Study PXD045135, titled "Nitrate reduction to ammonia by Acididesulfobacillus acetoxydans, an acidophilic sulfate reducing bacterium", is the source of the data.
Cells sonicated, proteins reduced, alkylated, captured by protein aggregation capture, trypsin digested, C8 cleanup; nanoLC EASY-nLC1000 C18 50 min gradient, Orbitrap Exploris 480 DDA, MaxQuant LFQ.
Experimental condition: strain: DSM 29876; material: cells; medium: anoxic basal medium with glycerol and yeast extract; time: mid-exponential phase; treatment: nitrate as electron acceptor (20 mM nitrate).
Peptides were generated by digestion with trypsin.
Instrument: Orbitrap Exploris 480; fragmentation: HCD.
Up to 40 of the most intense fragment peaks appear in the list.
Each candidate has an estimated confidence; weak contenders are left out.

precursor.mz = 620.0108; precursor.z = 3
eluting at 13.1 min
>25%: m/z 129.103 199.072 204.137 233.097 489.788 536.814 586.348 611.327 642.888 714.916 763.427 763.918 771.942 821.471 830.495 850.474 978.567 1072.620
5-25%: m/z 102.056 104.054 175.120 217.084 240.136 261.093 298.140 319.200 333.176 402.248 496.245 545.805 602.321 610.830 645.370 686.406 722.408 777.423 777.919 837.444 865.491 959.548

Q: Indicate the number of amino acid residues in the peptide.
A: Its length is 17 residues.

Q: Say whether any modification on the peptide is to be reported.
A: Nope.

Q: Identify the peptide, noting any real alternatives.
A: ESVNGSLVLEGKKDQVR
Assignment confidence: confident
Runners-up: none

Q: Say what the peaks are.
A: a1 at 102.06, y1 at 175.12, b2-H2O at 199.07, b2 at 217.08, b3-H2O at 298.14, y3 at 402.25, y9^2 at 536.81, y10^2 at 586.35, y11^2 at 642.89, y5 at 645.37, y12^2 at 686.41, y13^2 at 714.92, y14-NH3^2 at 763.43, y14^2 at 771.94, y15^2 at 821.47, y7 at 830.50, y9 at 1072.62
Likely co-fragmented peptide: MEKGALLYEGK (2+, m/z 619.83): y2 at 204.14, b2 at 261.09, y3 at 333.18, y4 at 496.25, y6 at 722.41, y8 at 850.47, y9 at 978.57